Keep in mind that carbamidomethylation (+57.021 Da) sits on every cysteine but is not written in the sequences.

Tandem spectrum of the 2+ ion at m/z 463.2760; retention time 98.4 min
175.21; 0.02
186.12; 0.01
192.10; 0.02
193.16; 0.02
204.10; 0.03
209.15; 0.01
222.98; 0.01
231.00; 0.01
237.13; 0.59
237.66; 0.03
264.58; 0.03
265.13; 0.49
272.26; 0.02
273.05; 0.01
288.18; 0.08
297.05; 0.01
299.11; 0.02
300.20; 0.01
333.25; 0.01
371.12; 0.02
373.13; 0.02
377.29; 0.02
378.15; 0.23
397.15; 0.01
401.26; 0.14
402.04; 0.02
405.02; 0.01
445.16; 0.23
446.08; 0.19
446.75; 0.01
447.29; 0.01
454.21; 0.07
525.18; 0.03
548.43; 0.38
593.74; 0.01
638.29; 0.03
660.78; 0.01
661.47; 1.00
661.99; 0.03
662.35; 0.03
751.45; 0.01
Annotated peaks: 288.18: y2, 401.26: y3, 548.43: y4, 661.47: y5, 265.13: b2, 378.15: b3, 525.18: b4, 638.29: b5, 237.13: a2, 454.21: prec-H2O++
First choice: TYLFLLR
Estimated probability: 99%
Competing matches: none in contention
Mods: none
Elemental formula: C46H72N10O10
Monoisotopic mass: 924.5433 Da
Matched intensity: 77%
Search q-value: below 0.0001
Species: Prymnesium parvum
Residues the ladder does not order: T1-Y2, L6-R7

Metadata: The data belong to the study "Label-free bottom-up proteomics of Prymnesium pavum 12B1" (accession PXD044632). The sample was taken from Prymnesium parvum. Experimental condition: strain: 12B1; material: lyophilized cell pellet; extract: tryptic peptides (urea/SDS lysate). Protease used: trypsin. Instrument and fragmentation method: Orbitrap Fusion, CID. MS2 resolution: low (0.5 m/z tolerance).